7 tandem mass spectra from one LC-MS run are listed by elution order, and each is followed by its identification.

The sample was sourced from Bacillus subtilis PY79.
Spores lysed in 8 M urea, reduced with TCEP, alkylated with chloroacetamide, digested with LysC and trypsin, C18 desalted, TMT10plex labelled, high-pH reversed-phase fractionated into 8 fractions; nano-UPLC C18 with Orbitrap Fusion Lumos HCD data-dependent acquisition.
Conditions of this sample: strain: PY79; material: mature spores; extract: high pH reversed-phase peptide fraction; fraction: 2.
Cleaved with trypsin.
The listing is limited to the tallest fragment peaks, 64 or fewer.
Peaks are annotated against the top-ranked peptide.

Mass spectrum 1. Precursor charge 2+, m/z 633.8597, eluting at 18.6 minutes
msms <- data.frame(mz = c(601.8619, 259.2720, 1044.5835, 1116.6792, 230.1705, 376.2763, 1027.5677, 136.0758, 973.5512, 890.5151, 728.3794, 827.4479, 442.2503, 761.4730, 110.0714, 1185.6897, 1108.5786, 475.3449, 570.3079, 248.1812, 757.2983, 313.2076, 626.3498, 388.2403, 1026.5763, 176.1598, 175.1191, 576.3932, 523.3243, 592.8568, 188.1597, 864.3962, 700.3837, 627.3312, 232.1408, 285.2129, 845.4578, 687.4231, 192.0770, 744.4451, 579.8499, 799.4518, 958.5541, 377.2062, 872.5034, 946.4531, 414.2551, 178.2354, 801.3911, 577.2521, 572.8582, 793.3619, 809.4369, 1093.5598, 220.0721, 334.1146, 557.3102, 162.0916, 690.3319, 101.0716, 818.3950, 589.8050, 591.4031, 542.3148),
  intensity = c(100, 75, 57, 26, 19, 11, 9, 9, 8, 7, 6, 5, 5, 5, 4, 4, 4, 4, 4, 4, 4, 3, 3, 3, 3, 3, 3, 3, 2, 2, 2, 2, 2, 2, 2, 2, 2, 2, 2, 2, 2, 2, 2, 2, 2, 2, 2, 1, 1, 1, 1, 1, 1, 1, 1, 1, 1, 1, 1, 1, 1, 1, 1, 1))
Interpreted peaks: 101.0716 is imm(Q), 230.1705 is whole tag, 376.2763 is y1, 377.2062 is b1, 442.2503 is b2-64, 475.3449 is y2, 570.3079 is b3-64, 576.3932 is y3, 601.8619 is prec-64(2+), 627.3312 is b4-64, 728.3794 is b5-64, 744.4451 is y5-17, 761.4730 is y5, 827.4479 is b6-64, 872.5034 is y6-18, 890.5151 is y6
Best hit: (tmt)-M(ox)EQGTVK(tmt)
Confidence in the match: 90%
Observed mass: 1265.705 Da

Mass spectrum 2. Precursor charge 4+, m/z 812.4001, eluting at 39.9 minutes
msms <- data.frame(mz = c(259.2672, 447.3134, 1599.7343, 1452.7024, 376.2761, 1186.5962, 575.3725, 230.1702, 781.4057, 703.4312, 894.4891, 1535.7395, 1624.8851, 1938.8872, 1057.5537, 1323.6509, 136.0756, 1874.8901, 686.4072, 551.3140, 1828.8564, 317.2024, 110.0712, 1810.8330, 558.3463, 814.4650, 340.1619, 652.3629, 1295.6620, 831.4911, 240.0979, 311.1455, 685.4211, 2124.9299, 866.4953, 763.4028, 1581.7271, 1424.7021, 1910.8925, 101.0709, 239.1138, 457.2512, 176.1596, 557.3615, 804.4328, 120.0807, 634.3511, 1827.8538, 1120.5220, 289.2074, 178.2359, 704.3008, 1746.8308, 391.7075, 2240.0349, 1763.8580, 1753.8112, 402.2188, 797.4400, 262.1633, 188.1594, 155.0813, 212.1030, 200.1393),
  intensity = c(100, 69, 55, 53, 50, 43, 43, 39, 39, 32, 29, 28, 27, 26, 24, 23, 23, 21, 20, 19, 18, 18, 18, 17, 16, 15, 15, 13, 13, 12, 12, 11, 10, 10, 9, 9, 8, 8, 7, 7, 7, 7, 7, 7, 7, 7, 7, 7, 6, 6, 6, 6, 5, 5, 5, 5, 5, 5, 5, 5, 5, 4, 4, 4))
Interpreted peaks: 101.0709 is imm(Q), 110.0712 is imm(H), 136.0756 is imm(Y), 155.0813 is internal PG, 212.1030 is internal PGG, 230.1702 is whole tag, 239.1138 is internal HT, 289.2074 is a1, 317.2024 is b1, 340.1619 is internal PGGQ, 376.2761 is y1, 447.3134 is y2, 551.3140 is b3, 557.3615 is y3-18, 558.3463 is y3-17, 575.3725 is y3, 634.3511 is b4-18, 652.3629 is b4, 685.4211 is y4-18, 686.4072 is y4-17, 703.4312 is y4, 781.4057 is b5, 814.4650 is y5-17, 831.4911 is y5, 866.4953 is a6, 894.4891 is b6, 1057.5537 is b7, 1186.5962 is b8, 1295.6620 is a9, 1323.6509 is b9, 1424.7021 is a10, 1452.7024 is b10, 1535.7395 is b11-64, 1581.7271 is b11-18, 1599.7343 is b11, 1746.8308 is b14-64, 1753.8112 is b13, 1810.8330 is b14, 1874.8901 is b15-64, 1910.8925 is a15, 1938.8872 is b15
Best hit: (tmt)-SPHTEIYEHEM(ox)PGGQYSNLQQQAK(tmt)
Confidence in the match: 99%
Observed mass: 3245.571 Da

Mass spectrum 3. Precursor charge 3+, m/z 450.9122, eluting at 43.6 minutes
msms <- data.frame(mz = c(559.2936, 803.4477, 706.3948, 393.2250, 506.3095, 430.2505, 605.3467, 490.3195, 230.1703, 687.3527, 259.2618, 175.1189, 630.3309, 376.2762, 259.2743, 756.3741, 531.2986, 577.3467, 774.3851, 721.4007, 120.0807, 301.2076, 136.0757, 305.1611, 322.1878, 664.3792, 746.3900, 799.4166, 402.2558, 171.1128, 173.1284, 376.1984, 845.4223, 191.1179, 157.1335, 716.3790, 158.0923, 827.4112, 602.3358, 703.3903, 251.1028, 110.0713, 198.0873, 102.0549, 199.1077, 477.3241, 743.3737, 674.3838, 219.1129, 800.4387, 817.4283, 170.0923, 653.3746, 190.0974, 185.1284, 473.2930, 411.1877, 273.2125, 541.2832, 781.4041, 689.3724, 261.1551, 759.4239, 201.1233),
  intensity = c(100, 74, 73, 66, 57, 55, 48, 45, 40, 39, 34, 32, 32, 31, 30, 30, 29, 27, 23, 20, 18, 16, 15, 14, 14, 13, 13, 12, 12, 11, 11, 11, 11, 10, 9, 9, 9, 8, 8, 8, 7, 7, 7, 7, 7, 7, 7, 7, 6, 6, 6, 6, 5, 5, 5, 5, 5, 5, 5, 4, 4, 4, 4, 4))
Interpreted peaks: 102.0549 is imm(E), 120.0807 is imm(F), 157.1335 is internal AI-28, 158.0923 is y1-17, 175.1189 is y1, 185.1284 is internal AI, 191.1179 is internal AF-28, 219.1129 is internal AF, 230.1703 is whole tag, 273.2125 is a1, 301.2076 is b1, 305.1611 is y2-17, 322.1878 is y2, 376.1984 is y3-17, 393.2250 is y3, 402.2558 is a2, 430.2505 is b2, 506.3095 is y4, 531.2986 is a3, 541.2832 is b3-18, 559.2936 is b3, 577.3467 is y5, 602.3358 is a4, 630.3309 is b4, 664.3792 is y6, 687.3527 is b5, 703.3903 is y7-18, 721.4007 is y7, 746.3900 is a6, 756.3741 is b6-18, 774.3851 is b6, 817.4283 is a7, 827.4112 is b7-18, 845.4223 is b7
Best hit: (tmt)-AEEAGSAIAFR
Confidence in the match: 99%
Observed mass: 1349.715 Da

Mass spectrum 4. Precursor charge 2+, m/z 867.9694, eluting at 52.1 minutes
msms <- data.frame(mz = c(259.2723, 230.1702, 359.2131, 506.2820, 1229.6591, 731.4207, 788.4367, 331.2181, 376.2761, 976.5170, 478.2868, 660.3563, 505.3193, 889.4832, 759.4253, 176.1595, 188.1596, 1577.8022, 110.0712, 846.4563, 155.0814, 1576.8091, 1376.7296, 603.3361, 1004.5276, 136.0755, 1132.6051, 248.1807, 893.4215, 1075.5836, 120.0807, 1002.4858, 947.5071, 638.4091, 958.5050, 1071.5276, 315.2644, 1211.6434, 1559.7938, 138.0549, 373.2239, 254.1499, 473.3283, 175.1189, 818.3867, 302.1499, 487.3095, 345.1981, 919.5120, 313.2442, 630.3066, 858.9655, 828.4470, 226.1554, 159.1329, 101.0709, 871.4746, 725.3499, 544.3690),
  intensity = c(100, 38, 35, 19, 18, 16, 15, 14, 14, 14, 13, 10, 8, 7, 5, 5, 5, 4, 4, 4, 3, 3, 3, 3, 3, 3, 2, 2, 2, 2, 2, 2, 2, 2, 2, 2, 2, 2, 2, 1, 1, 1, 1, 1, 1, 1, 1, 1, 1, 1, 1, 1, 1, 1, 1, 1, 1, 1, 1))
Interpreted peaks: 120.0807 is imm(F), 155.0814 is internal PG, 230.1702 is whole tag, 254.1499 is internal PGV, 302.1499 is internal FPG, 331.2181 is a1, 359.2131 is b1, 376.2761 is y1, 478.2868 is a2, 487.3095 is y2-18, 505.3193 is y2, 506.2820 is b2, 603.3361 is b3, 660.3563 is b4, 731.4207 is y4, 759.4253 is b5, 788.4367 is y5, 828.4470 is b6-18, 846.4563 is b6, 858.9655 is prec-18(2+), 871.4746 is y6-18, 889.4832 is y6, 919.5120 is a7, 947.5071 is b7, 958.5050 is y7-18, 976.5170 is y7, 1004.5276 is b8, 1075.5836 is y8, 1132.6051 is y9, 1211.6434 is y10-18, 1229.6591 is y10, 1376.7296 is y11
Best hit: (tmt)-EFPGVSTGPEEK(tmt)
Confidence in the match: 99%
Observed mass: 1733.924 Da

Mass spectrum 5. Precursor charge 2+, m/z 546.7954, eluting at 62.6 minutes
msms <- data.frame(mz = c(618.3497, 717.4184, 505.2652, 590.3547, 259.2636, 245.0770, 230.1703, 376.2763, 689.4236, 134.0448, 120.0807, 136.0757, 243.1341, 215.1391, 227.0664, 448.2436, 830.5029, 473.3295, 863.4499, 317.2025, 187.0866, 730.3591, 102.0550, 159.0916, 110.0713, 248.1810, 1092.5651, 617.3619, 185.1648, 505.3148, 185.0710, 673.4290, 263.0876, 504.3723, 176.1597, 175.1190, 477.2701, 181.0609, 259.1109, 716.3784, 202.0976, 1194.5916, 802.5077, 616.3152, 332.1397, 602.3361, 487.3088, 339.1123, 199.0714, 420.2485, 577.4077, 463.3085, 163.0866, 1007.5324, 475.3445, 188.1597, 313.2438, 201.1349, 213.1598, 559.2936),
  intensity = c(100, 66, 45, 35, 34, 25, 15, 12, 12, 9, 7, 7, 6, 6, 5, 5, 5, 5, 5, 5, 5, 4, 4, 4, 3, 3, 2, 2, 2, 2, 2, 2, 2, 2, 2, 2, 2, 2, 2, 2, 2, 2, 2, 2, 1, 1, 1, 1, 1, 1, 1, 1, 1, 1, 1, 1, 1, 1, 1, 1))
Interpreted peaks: 102.0550 is imm(E), 134.0448 is y1, 185.1648 is internal IV-28, 213.1598 is internal IV, 215.1391 is internal IE-28, 230.1703 is whole tag, 243.1341 is internal IE, 245.0770 is y2-18, 263.0876 is y2, 317.2025 is b1, 420.2485 is a2, 448.2436 is b2, 477.2701 is a3, 505.2652 is b3, 590.3547 is a4, 618.3497 is b4, 689.4236 is a5, 717.4184 is b5, 802.5077 is a6, 830.5029 is b6
Best hit: (tmt)-SMGIVIED
Confidence in the match: 99%
Observed mass: 1091.576 Da

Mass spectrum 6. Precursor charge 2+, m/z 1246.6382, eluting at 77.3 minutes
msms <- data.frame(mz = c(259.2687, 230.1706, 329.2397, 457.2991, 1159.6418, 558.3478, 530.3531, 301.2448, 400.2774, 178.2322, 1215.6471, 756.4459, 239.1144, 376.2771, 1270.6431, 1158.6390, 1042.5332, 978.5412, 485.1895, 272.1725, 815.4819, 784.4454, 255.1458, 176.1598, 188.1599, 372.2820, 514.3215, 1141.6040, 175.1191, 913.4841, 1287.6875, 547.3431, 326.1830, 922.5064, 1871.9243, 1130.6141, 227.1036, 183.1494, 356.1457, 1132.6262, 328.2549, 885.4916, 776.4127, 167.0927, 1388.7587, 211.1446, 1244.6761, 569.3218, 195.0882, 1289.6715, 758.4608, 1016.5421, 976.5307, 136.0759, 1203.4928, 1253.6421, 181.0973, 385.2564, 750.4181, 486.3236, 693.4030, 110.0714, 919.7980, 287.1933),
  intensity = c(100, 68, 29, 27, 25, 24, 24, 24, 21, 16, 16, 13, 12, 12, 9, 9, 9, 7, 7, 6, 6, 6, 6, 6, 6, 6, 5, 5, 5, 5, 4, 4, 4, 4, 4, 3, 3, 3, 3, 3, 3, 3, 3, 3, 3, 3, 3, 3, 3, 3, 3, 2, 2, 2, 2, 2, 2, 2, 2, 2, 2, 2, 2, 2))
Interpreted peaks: 136.0759 is imm(Y), 175.1191 is y1, 230.1706 is whole tag, 255.1458 is y2-17, 272.1725 is y2, 301.2448 is a1, 329.2397 is b1, 356.1457 is internal PEE, 372.2820 is a2, 385.2564 is y3, 400.2774 is b2, 457.2991 is b3, 485.1895 is internal PEEE, 530.3531 is a4, 558.3478 is b4, 756.4459 is a6, 758.4608 is y6, 784.4454 is b6, 815.4819 is y7, 885.4916 is a7, 913.4841 is b7, 978.5412 is y8, 1042.5332 is b8, 1141.6040 is b9, 1158.6390 is y10-64, 1270.6431 is b10
Best hit: (tmt)-VAGTPEEEVEPM(ox)YGPLYLPR
Confidence in the match: 99%
Observed mass: 2491.262 Da

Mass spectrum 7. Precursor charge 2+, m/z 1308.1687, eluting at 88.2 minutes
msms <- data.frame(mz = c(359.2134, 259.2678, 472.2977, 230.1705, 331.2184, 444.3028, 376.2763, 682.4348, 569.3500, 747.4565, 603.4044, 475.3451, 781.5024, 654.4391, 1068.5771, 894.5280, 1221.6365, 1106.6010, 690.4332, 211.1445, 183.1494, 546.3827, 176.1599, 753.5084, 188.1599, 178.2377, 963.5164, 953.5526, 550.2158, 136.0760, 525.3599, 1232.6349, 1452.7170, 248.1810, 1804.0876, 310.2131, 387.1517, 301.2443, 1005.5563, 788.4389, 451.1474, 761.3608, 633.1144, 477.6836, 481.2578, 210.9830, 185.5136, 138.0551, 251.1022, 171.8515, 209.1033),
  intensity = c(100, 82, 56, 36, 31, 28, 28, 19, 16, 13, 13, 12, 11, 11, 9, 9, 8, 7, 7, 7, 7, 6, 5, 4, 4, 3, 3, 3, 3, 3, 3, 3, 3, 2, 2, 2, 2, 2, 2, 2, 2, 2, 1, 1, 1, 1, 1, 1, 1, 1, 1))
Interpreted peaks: 136.0760 is imm(Y), 183.1494 is internal IP-28, 211.1445 is internal IP, 230.1705 is whole tag, 310.2131 is internal PIV, 331.2184 is a1, 359.2134 is b1, 376.2763 is y1, 387.1517 is internal VGDD, 444.3028 is a2, 451.1474 is internal GDDY, 472.2977 is b2, 475.3451 is y2, 546.3827 is y3, 569.3500 is b3, 603.4044 is y4, 654.4391 is a4, 682.4348 is b4, 690.4332 is y5, 747.4565 is y6, 753.5084 is a5, 781.5024 is b5, 894.5280 is y7, 953.5526 is b7, 1005.5563 is y8-18, 1068.5771 is b8, 1106.6010 is y9-64, 1221.6365 is y10-64
Best hit: (tmt)-EIPIVGDDYVDM(ox)EFGSGAVK(tmt)
Confidence in the match: 99%
Observed mass: 2614.323 Da